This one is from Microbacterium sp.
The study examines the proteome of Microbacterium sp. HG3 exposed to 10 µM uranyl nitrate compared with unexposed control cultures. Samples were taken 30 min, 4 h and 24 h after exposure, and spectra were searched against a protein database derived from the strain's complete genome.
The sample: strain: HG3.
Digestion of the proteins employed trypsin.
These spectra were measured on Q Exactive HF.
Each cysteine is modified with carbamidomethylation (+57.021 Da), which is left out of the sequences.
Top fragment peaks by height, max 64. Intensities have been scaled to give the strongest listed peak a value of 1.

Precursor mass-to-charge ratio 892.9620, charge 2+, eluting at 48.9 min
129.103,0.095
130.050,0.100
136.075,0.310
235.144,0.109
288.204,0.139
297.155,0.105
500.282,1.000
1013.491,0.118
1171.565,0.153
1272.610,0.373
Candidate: VSLGGVTSANNGLDPANAK
Probability: 60%
What each peak is:
129.103,0.095 y1-18
130.050,0.100 none
136.075,0.310 none
235.144,0.109 none
288.204,0.139 none
297.155,0.105 none
500.282,1.000 y5
1013.491,0.118 y10
1171.565,0.153 y12
1272.610,0.373 y13